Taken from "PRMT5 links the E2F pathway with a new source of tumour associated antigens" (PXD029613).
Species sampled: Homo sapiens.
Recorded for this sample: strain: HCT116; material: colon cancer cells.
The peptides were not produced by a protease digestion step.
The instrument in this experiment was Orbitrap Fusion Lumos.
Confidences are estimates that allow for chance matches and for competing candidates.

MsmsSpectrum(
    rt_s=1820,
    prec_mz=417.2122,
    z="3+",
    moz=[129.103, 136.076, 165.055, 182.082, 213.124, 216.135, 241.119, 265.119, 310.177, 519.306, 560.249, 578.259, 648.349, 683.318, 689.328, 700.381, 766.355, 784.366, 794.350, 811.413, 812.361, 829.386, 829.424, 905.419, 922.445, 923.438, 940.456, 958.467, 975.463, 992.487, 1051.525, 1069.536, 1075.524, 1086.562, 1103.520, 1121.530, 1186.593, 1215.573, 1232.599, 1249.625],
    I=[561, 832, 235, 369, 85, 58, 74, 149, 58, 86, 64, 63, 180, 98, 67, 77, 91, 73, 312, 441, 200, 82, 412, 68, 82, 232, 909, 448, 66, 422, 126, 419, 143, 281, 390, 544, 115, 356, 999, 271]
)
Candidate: KEYERFSKY
Probability: 99%
Mods: none | Formula: C58H84N14O17 | Theoretical neutral mass: 1248.6139 Da | Precursor mass error: +0.7 ppm
What each peak is: 940.456 = b7, 136.076 = Imm-Y, 1121.530 = y8, 811.413 = y6-H2O, 992.487 = y7, 829.424 = y6, 1103.520 = y8-H2O, 182.082 = y1, 1249.625 = p, 923.438 = b7-NH3, 1051.525 = b8-NH3, 519.306 = internal RFSK, 922.445 = b7-H2O, 700.381 = y5, 241.119 = b2-NH3, 689.328 = b5-NH3, 975.463 = y7-NH3, 578.259 = internal EYER, 216.135 = internal SK, 310.177 = y2